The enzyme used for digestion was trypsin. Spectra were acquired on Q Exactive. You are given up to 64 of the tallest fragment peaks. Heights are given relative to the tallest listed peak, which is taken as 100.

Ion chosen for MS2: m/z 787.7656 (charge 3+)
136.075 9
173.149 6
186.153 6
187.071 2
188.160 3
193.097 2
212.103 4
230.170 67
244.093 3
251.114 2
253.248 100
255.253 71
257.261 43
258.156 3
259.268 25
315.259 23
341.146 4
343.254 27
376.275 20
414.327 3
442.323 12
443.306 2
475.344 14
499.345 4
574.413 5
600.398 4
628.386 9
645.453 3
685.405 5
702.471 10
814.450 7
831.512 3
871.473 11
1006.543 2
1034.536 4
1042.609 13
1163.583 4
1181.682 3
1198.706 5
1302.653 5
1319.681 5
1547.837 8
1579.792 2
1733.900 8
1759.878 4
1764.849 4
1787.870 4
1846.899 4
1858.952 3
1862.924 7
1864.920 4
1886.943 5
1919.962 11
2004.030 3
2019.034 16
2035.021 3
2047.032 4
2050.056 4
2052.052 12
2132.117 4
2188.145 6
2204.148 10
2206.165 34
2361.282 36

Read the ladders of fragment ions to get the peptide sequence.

Precursor neutral mass is 2360.275 Da (m/z 787.7656, charge state 3+).

y ions in order from the C-terminus, measured from water plus a proton (19.018):
y1 376.275: +357.257 = K(+229.16)
y2 475.344: +99.069 = V
y3 574.413: +99.069 = V
y4 645.453: +71.040 = A
y5 702.471: +57.018 = G
y6 831.512: +129.041 = E
y8 1042.609: +211.097 = a mass that would fit N + P
y9 1198.706: +156.097 = R
y 1547.837: +349.131 = a mass that would fit W + Y
y 1733.900: +186.063 = a mass that would fit W, or A + D, or E + G
y 1919.962: +186.062 = a mass that would fit W, or A + D, or E + G
y 2019.034: +99.072 = V
The gap from the last y ion to the whole peptide (MH+) is 342.25, which corresponds to L/I with the terminal +229.16

Starting from a proton (1.007), the b series reads from the N-terminus:
b1 343.254: +342.247 = L/I with the terminal +229.16
b2 442.323: +99.069 = V
b3 499.345: +57.022 = G
b4 628.386: +129.041 = E
b5 685.405: +57.019 = G
b6 814.450: +129.045 = E
b7 871.473: +57.023 = G
b8 1034.536: +163.063 = Y
b9 1163.583: +129.047 = E
b10 1319.681: +156.098 = R
b 1787.870: +468.189 = a gap, left open
b 1886.943: +99.073 = V
Last b ion to MH+ minus water: 456.33 = a mass that would fit K(+229.16) + V

What the steps support is (tmt)-LVGEGEGYER[211.097]EGAVVK(tmt); they leave the rest open. L = Leu or Ile.

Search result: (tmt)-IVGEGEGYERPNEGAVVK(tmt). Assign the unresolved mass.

The gap of 211.097 is PN, calculated 211.096.
Total: 2360.274 Da calculated, 2360.275 Da from the precursor.

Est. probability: 99%
Explained peaks:
230.170 whole tag
2361.282 precursor
343.254 b_1
315.259 a_1
376.275 y_1
2019.034 y_17
475.344 y_2
1042.609 y_8
442.323 b_2
1919.962 y_16
871.473 b_7
702.471 y_5
136.075 Y immonium
628.386 b_4
1733.900 y_14
1547.837 y_12
814.450 b_6
574.413 y_3
1886.943 b_16
1198.706 y_9
1319.681 b_10
685.405 b_5
1302.653 b_10-NH3
1787.870 b_15
499.345 b_3
341.146 internal-PNE
1163.583 b_9
1034.536 b_8
1759.878 a_15
1858.952 a_16
244.093 internal-GEG
645.453 y_4
1181.682 y_9-NH3
414.327 a_2
831.512 y_6
1006.543 a_8